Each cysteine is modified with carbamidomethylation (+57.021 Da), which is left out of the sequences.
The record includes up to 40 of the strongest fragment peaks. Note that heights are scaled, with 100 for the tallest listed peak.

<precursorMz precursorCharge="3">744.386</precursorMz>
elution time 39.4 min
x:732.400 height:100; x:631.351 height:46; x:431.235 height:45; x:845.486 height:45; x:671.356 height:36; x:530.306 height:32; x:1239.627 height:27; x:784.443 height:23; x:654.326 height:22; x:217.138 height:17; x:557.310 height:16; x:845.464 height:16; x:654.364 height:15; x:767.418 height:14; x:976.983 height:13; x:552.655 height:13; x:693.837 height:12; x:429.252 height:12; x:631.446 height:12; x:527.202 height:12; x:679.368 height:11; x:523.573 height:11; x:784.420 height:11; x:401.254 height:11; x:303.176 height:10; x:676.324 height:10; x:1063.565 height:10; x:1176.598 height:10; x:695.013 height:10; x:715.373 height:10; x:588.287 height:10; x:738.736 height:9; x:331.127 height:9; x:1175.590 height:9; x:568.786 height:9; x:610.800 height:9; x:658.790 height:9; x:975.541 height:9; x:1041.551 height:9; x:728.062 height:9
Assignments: 217.138 (a2), 303.176 (y2), 331.127 (internal NSE), 401.254 (a4), 429.252 (b4), 431.235 (y3), 530.306 (y4), 557.310 (b5), 631.351 (y5), 654.326 (b6-NH3), 671.356 (b6), 715.373 (y6-NH3), 732.400 (y6), 767.418 (b7-NH3), 784.443 (b7), 845.486 (y7), 1041.551 (y19-H2O 2+), 1175.590 (y10), 1176.598 (y10 isotope), 1239.627 (b12-H2O)
Proposed peptide: MIALQNLNGTNSELTTVQQR [0.99]
Modifications: none
Molecular formula: C92H159N29O33S
Monoisotopic mass: 2230.1376 Da
Explained intensity: 70%
Bonds covered: 11 of 19
Termini: one end was not made by the enzyme

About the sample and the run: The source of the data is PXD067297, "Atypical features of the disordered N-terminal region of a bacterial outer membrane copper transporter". Sampled organism(s): Caulobacter vibrioides NA1000. Sample details: strain: NA1000; medium: PYE. The digesting enzyme was trypsin. Note that the instrument was timsTOF Pro.